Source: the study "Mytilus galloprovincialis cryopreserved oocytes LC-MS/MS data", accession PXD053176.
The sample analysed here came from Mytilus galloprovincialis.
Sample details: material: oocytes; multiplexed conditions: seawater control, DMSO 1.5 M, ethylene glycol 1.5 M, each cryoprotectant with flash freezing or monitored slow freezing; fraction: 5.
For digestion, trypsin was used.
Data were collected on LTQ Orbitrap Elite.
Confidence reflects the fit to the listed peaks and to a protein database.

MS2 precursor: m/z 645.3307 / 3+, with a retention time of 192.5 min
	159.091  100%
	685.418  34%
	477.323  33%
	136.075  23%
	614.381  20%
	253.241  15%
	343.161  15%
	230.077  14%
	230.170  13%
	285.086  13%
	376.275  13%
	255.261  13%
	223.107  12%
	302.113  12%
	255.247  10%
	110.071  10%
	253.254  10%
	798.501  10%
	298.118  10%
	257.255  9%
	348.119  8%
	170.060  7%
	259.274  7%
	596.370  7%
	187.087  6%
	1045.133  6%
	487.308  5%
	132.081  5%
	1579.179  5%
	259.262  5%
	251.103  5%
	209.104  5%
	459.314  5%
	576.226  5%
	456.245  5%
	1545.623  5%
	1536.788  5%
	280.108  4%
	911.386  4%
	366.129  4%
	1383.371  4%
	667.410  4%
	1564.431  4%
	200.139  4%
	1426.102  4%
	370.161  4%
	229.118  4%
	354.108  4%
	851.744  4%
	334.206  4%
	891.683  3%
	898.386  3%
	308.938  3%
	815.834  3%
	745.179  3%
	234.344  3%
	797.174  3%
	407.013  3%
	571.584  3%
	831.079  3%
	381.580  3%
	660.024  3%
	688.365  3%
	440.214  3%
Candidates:
- (+42.01)-SWDSYIDNLIAHTK(+229.16) | 90%
Modifications: acetylation on the N-terminus and a TMT 6/10/11-plex tag on K14
Molecular formula: C85[13C]4H133N20[15N]O27
Mass error: -4.2 ppm
Share of listed intensity explained: 64%
Cleavages seen: 5 of 13
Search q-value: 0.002
Protein: Profilin (MGAL_10B041021, A0A8B6FT25)
Position in protein: 2-15
Observed mass: 1932.970 Da
Order not fixed by the main ion series: S1-L9
Fragment annotation: 110.071 is imm. H, 136.075 is imm. Y, 159.091 is imm. W, 209.104 is int(AH), 223.107 is int(SY-28), 229.118 is int(ID), 230.077 is int(DN), 230.170 is whole tag, 251.103 is int(SY), 298.118 is b2-18, 302.113 is int(WD), 334.206 is y4-18^2, 343.161 is int(IDN), 348.119 is int(DSY-18), 366.129 is int(DSY), 376.275 is y1, 456.245 is int(IDNL), 459.314 is y2-18, 477.323 is y2, 596.370 is y3-18, 614.381 is y3, 667.410 is y4-18, 685.418 is y4, 798.501 is y5